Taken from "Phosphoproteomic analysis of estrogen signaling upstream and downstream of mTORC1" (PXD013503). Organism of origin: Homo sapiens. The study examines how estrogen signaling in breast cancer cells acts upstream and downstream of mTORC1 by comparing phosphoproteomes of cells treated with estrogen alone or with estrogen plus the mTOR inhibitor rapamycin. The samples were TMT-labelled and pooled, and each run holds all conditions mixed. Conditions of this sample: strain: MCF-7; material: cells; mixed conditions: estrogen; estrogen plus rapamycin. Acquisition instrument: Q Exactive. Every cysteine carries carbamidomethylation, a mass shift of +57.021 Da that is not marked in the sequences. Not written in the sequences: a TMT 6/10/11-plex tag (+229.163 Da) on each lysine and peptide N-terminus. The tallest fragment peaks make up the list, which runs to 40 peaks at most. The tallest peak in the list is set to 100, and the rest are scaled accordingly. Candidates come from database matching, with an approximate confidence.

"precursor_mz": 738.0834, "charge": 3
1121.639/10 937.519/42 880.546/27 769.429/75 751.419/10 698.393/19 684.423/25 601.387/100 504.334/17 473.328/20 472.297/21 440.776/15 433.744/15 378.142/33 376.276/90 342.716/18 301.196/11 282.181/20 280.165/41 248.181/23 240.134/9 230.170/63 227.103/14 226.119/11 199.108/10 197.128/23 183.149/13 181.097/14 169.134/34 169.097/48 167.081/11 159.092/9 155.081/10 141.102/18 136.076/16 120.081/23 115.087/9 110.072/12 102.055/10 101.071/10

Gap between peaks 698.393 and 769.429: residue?
Taking the difference yields 71.036, in agreement with alanine (A), residue mass 71.037.

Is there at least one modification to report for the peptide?
Yes. To report: phosphorylation on T13.

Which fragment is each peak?
y_1 +K at 376.276, y_2 +Q at 504.334, y_3 +P at 601.387, y_3++ at 301.196, b_2 +LE at 472.297, b_4 +PE at 698.393, b_5 +A at 769.429, b_7 +PA at 937.519, b_9 +LA at 1121.639, y_4-H3PO4 at 684.423, y_4-H3PO4++ at 342.716, y_6-H3PO4 at 880.546, y_6-H3PO4++ at 440.776, b_5-H2O at 751.419, internal AP-CO at 141.102, internal AP at 169.097, internal PV-CO at 169.134, internal PV at 197.128, internal EP-CO at 199.108, internal PQ at 226.119, internal EP at 227.103, internal APA at 240.134, internal PAL at 282.181, internal PVT(+79.97) at 378.142, Q immonium at 101.071, E immonium at 102.055, tag ion at 230.170

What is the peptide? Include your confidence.
LEPEAPALALPVT(+79.97)PQK
Certainty: confident

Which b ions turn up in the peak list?
b2, b4, b5, b7 and b9.

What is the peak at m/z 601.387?
Identity of m/z 601.387: y_3 - the last 3 residues (PQK), charge 1+.

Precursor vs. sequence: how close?
The calculated m/z is 738.0847, so the error is -1.7 ppm.

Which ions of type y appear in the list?
y1, y2 and y3.